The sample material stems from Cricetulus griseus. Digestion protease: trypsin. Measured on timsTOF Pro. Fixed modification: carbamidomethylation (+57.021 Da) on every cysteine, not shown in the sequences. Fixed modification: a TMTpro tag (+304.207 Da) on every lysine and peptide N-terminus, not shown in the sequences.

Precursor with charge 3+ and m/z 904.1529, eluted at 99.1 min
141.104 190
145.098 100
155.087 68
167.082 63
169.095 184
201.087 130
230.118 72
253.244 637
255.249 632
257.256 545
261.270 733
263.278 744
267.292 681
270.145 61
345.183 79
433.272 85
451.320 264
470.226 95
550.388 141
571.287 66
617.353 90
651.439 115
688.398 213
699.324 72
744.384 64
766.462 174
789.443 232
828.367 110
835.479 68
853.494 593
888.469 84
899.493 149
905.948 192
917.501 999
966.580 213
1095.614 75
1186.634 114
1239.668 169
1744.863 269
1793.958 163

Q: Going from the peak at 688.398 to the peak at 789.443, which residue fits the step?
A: Subtraction gives 101.045, which matches the residue mass of threonine (T) (101.048).

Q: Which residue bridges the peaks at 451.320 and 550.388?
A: The step is 99.068; valine (V) has residue mass 99.068 and matches it.

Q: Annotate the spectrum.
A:
- 201.087: AE internal
- 270.145: PAT internal
- 433.272: b2
- 451.320: y1
- 470.226: PATAE internal
- 550.388: y2
- 617.353: b4
- 651.439: y3
- 688.398: b5
- 766.462: y4
- 789.443: b6
- 835.479: y5-H2O
- 853.494: y5
- 888.469: y14-H2O^2
- 899.493: b7-H2O
- 917.501: b7
- 966.580: y6
- 1095.614: y7
- 1186.634: b10
- 1239.668: b11-H2O
- 1744.863: b15
- 1793.958: y14

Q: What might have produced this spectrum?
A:
1. GAPSATQPATAETQEISDTVK 99%